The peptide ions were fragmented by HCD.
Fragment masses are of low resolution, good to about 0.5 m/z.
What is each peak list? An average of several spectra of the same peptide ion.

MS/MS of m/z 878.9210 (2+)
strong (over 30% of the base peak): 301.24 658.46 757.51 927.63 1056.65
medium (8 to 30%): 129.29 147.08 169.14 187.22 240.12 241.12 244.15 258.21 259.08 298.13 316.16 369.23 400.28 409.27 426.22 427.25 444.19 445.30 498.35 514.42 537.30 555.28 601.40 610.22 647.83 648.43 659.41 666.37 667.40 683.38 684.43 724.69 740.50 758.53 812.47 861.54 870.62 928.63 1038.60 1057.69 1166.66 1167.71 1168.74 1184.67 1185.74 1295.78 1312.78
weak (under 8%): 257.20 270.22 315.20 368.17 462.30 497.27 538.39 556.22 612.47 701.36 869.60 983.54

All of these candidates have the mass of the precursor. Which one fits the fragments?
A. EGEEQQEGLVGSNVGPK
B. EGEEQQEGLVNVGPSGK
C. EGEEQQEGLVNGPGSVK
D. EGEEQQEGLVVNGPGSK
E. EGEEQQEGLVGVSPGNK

Answer: A

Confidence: confident, 99%
Ion assignments:
147.08 → y1
169.14 → b2-H2O
187.22 → b2
244.15 → y2
298.13 → b3-H2O
301.24 → y3
316.16 → b3
400.28 → y4
427.25 → b4-H2O
497.27 → y5-NH3
514.42 → y5
555.28 → b5-H2O
601.40 → y6
658.46 → y7
659.41 → y7 13C
683.38 → b6-H2O
701.36 → b6
740.50 → y8-NH3
757.51 → y8
758.53 → y8 13C
812.47 → b7-H2O
927.63 → y10
928.63 → y10 13C
983.54 → b9-NH3
1038.60 → y11-H2O
1056.65 → y11
1057.69 → y11 13C
1166.66 → y12-H2O
1167.71 → y12-NH3
1168.74 → y12-NH3 13C
1184.67 → y12
1185.74 → y12 13C
1312.78 → y13